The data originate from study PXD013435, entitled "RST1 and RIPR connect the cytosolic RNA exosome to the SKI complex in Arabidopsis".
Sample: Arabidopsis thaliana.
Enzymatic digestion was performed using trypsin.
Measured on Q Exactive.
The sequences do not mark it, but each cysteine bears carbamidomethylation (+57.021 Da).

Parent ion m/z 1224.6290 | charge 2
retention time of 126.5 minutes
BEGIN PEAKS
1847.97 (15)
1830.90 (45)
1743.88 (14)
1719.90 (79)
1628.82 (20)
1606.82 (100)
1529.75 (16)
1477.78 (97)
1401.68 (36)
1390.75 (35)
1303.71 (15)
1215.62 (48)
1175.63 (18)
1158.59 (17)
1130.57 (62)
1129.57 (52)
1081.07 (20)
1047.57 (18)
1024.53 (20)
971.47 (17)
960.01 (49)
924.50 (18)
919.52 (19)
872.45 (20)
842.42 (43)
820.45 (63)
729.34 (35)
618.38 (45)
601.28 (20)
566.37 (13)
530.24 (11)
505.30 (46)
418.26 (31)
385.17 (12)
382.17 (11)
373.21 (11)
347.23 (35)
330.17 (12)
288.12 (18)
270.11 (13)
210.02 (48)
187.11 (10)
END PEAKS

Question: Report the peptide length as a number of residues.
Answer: 23 residues in total.

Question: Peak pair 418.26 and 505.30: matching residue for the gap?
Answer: They sit 87.04 apart, and that matches serine (S) (residue mass 87.03).

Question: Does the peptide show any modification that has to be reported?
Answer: Modifications to report: none.

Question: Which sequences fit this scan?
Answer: ASELEAQLESSKQQVSDLSASLK
Probability correct: 0.99

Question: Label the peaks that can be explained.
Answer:
187.11  VS internal
270.11  b3-H2O+
288.12  b3+
330.17  SEL internal
347.23  y3+
418.26  y4+
505.30  y5+
530.24  b5+
601.28  b6+
618.38  y6+
729.34  b7+
820.45  y8+
842.42  b8+
919.52  y9+
924.50  y17++
960.01  y18++
971.47  b9+
1024.53  y19++
1047.57  y10+
1081.07  y20++
1158.59  y11-NH3+
1175.63  y11+
1215.62  p-H2O++
1303.71  y12+
1390.75  y13+
1401.68  b13+
1477.78  y14+
1529.75  b14+
1606.82  y15+
1628.82  b15+
1719.90  y16+
1830.90  b17+
1847.97  y17+

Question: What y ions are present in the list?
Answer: y3, y4, y5, y6, y8, y9, y10, y11, y12, y13, y14, y15, y16, y17, y18, y19 and y20.